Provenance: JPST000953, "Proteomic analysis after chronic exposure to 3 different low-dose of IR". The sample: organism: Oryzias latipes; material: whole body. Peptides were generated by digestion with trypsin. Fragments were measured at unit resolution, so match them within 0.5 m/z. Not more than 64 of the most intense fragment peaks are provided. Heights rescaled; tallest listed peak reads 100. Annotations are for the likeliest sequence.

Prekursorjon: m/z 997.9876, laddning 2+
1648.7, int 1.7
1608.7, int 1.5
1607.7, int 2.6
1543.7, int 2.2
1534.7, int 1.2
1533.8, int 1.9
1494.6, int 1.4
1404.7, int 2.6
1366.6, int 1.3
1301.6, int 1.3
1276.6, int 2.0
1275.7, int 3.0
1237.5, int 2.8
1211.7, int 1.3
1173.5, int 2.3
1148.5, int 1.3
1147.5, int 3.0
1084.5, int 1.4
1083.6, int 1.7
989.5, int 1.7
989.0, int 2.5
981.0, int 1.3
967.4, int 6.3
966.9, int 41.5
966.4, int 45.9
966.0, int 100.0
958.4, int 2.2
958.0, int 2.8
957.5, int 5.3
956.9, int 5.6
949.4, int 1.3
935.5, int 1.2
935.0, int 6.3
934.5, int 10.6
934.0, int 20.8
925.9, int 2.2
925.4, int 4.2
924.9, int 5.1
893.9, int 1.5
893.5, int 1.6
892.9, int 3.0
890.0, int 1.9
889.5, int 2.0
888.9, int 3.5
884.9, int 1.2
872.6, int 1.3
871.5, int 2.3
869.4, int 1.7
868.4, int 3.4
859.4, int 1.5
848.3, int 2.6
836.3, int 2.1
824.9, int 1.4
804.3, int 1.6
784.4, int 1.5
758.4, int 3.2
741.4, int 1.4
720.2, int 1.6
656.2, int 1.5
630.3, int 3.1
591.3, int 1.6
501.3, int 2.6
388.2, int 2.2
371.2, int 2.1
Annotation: b15(2+) = 924.9; y14(2+) = 888.9; b14(2+) = 868.4; y6 = 758.4; y5 = 630.3; y9 = 1147.5; y10 = 1275.7; b10 = 1237.5; y4 = 501.3; y11 = 1404.7; b13 = 1607.7; b7 = 848.3; p-H2O(2+) = 989.0; y7 = 871.5; y3 = 388.2; y3-NH3 = 371.2; y10 M+1 = 1276.6; b13 M+1 = 1608.7; b12 = 1494.6; y9 M+1 = 1148.5; y7 M+1 = 872.6
Best hit: AM[Oxidation]KDEEKM[Oxidation]ELQEIQLK
Estimated probability: 0.90
PTMs: oxidation on M2 and oxidation on M8
Formula: C83H143N21O31S2
Theoretical neutral mass: 1993.9700 Da
Backbone bonds with an ion: 11 of 15
Measured neutral mass: 1993.961 Da